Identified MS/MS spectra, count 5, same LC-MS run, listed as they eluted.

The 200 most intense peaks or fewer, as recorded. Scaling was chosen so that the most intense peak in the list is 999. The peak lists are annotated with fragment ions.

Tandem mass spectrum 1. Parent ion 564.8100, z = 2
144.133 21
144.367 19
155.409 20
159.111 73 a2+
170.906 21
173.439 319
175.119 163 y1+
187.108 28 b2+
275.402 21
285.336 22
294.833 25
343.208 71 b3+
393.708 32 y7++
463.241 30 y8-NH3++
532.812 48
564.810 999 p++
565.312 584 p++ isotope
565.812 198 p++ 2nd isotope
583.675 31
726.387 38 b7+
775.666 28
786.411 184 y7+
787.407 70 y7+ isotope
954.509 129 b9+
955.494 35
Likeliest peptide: SVRPGTQIDR
Confidence in the match: 0.90
Could also be: none
Monoisotopic mass: 1127.6047 Da
Bond coverage: 4 of 9
Protein's organism: Clostridioides difficile
Stretches of unproven order: S1-V2, P4-Q7, I8-D9

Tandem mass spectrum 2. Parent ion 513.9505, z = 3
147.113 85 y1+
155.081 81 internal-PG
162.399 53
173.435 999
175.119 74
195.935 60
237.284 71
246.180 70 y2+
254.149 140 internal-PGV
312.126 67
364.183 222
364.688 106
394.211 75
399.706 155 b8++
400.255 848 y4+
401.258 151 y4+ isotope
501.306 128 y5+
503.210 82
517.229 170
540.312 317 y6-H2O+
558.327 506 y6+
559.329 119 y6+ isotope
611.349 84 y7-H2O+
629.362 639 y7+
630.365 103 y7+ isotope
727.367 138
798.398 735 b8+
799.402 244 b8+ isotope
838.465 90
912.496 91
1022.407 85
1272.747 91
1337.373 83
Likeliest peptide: APIKESGDIAGTPGVK
Confidence in the match: 0.90
Could also be: none
Monoisotopic mass: 1538.8304 Da
Bond coverage: 7 of 15
Protein's organism: Clostridioides difficile
Stretches of unproven order: A1-D8, P13-G14

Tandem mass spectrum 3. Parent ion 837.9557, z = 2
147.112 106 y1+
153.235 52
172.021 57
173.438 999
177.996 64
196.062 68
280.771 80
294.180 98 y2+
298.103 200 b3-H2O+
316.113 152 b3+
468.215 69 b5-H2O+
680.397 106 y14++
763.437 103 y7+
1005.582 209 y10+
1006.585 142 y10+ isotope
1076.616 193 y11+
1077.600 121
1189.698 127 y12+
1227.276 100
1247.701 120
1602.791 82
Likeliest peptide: EADIGIAGGKGEGLLFK
Confidence in the match: 0.90
Could also be: none
Monoisotopic mass: 1673.8988 Da
Bond coverage: 7 of 16
Protein's organism: Clostridioides difficile
Stretches of unproven order: E1-D3, I4-G5, G8-K10, G11-L15

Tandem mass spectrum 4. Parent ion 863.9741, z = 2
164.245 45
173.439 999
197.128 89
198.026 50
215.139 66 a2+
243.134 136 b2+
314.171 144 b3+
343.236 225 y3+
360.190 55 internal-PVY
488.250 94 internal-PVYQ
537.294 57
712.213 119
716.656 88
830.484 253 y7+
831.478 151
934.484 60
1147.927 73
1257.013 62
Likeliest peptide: ELAIENNIPVYQPVK
Confidence in the match: 0.90
Could also be: none
Monoisotopic mass: 1725.9301 Da
Bond coverage: 4 of 14
Protein's organism: Clostridioides difficile
Stretches of unproven order: E1-L2, I4-I8, P9-Q12, P13-K15

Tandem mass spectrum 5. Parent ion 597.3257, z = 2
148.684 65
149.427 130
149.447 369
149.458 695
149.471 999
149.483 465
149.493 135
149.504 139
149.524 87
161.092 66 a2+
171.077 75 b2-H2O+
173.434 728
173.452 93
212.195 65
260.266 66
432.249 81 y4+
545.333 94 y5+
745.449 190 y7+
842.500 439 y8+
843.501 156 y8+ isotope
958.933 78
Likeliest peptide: STYPSLLGLDK
Confidence in the match: 0.90
Could also be: none
Monoisotopic mass: 1192.6340 Da
Bond coverage: 4 of 10
Protein's organism: Clostridioides difficile
Stretches of unproven order: S1-Y3, S5-L6, G8-K11

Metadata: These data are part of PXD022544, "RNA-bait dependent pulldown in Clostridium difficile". Biological source: Clostridioides difficile 630. The peptides result from digestion with trypsin. Note that the data were acquired on Orbitrap Fusion with HCD fragmentation.